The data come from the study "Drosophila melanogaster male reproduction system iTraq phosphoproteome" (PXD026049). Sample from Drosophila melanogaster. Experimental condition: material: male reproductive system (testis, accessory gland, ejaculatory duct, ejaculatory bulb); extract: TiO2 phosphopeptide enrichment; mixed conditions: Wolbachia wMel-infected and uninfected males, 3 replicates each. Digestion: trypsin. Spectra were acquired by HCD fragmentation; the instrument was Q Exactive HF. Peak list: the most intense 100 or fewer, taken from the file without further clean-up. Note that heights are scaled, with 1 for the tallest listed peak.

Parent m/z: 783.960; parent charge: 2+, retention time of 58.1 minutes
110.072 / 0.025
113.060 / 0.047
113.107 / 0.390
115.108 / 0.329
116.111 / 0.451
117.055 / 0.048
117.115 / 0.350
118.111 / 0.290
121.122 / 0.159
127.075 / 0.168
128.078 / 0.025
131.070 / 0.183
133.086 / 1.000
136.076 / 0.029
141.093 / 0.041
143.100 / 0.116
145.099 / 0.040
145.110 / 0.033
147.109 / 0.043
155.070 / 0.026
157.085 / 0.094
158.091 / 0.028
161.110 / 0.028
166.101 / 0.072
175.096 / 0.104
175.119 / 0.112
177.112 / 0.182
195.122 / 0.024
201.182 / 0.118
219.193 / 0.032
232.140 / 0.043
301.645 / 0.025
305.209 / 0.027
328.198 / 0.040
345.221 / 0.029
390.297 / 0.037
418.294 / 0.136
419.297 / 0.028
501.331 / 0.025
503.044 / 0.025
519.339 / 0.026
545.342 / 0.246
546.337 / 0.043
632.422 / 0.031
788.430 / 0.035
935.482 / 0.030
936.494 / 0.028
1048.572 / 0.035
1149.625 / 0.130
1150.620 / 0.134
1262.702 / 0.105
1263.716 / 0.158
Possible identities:
1. [iTRAQ8plex]-ITLFGADSIIGR 0.99
PTMs: an iTRAQ 8-plex tag on the N-terminus
Elemental formula: C64[13C]7H119N18[15N]O20
Calculated mass: 1565.9084 Da
Matched intensity: 52%
Cleavages seen: 8 of 11
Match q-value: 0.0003
Protein: Superoxide dismutase [Cu-Zn] (Sod1, P61851)
Protein positions: 103-114
Neutral mass: 1565.905 Da
Stretches of unproven order: G5-D7, S8-I9
Assigned peaks: 113.107 [reporter], 115.108 [reporter], 116.111 [reporter], 117.115 [reporter], 118.111 [reporter], 121.122 [reporter], 175.119 [y(1)], 232.140 [y(2)], 305.209 [whole tag], 328.198 [y(3)-NH3], 345.221 [y(3)], 390.297 [a(1)], 418.294 [b(1)], 419.297 [b(1) 13C], 501.331 [b(2)-H2O], 519.339 [b(2)], 545.342 [y(5)], 632.422 [b(3)], 788.430 [y(8)], 935.482 [y(9)], 1048.572 [y(10)], 1149.625 [y(11)], 1150.620 [y(11) 13C]